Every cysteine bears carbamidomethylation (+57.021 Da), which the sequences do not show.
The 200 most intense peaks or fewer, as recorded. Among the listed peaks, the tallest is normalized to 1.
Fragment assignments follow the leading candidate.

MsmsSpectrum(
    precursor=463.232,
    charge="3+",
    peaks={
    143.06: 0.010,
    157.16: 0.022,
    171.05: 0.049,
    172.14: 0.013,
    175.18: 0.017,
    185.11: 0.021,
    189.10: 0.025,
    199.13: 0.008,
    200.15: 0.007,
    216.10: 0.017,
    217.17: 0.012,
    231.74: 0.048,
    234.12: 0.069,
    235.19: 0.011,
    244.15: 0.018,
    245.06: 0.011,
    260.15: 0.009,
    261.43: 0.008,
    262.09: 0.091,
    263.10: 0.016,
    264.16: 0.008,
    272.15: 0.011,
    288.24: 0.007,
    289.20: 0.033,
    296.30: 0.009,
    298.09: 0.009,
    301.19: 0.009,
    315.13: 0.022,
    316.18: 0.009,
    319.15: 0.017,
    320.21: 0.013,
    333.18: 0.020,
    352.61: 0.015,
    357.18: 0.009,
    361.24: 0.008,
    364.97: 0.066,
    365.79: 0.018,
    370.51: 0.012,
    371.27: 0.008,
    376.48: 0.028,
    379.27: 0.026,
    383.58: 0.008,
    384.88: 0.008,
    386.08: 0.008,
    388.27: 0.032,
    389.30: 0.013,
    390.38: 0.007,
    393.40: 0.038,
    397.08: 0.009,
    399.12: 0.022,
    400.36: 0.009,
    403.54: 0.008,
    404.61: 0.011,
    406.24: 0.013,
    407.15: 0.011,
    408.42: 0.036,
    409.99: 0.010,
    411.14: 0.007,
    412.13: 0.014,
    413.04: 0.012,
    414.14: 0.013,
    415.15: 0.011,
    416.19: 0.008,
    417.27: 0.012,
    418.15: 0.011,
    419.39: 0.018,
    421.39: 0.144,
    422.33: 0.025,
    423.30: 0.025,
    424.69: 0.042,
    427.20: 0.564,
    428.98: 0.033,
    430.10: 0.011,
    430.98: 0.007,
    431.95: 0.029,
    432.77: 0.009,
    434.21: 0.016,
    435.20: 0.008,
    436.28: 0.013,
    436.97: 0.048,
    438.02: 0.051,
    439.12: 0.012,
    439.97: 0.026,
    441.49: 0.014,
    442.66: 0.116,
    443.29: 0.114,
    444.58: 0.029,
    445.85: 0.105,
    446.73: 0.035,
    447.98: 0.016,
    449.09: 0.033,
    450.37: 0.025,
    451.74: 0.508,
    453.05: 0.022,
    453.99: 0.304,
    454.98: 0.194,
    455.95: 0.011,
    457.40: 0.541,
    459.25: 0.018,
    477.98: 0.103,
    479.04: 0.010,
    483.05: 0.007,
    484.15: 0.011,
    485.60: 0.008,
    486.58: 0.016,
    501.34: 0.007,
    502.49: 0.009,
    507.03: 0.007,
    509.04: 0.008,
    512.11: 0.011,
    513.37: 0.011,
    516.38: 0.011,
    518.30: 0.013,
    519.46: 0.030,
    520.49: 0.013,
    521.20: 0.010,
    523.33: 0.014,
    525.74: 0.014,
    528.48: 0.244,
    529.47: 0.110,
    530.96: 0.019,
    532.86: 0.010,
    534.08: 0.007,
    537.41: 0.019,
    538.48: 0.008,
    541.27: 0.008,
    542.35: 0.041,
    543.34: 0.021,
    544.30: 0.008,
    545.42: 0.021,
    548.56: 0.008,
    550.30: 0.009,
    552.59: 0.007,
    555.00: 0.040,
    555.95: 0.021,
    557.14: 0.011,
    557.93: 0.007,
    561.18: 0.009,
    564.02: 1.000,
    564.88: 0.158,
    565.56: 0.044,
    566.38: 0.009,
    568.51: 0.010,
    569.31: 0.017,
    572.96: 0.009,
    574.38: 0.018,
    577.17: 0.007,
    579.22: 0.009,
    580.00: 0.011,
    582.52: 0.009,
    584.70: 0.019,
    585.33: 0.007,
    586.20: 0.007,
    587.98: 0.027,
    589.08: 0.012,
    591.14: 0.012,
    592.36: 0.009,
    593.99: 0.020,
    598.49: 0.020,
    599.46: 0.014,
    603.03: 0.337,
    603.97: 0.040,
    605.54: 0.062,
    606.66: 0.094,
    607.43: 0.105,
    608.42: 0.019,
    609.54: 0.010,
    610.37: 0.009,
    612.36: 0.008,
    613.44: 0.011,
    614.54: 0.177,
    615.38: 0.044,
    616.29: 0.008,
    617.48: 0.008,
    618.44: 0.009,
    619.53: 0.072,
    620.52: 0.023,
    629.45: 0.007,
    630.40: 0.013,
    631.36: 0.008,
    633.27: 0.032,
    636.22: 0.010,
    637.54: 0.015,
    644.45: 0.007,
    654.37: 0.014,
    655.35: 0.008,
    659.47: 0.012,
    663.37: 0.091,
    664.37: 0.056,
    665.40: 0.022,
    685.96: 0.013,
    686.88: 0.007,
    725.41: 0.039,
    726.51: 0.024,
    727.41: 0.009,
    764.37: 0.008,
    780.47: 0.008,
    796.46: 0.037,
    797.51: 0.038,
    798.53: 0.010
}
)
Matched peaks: 421.39 y(6)++, 477.98 y(7)++, 528.48 y(8)++, 564.02 y(9)++, 614.54 y(10)++, 262.09 b(2)+, 797.51 b(7)+, 607.43 b(10)++, 315.13 b(3)-H2O+, 234.12 a(2)+, 457.40 prec-H2O+++, 798.53 b(7)+ isotope
Proposed peptide: CTATLLHEMRR (very high)
Calculated monoisotopic mass: 1386.6860 Da
Share of listed intensity explained: 31%
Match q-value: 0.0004
Protein: acetyl-CoA C-acyltransferase (CHLRE_17g723650v5, A8J6J6)
Protein's organism: Chlamydomonas reinhardtii
Precursor neutral mass: 1386.674 Da

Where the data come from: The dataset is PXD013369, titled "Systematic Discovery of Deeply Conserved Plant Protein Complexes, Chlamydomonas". Taxon: Chlamydomonas reinhardtii. Conditions of this sample: run type: fraction series; strain: UTEX 2337 (cell wall-less); material: whole cells; extract: nuclear extract (CelLytic PN kit); method: size exclusion fractionation (BioSep-SEC-s4000), Orbitrap Fusion; fraction: 34. The proteins underwent trypsin digestion. Fragment masses are of low resolution, good to about 0.5 m/z.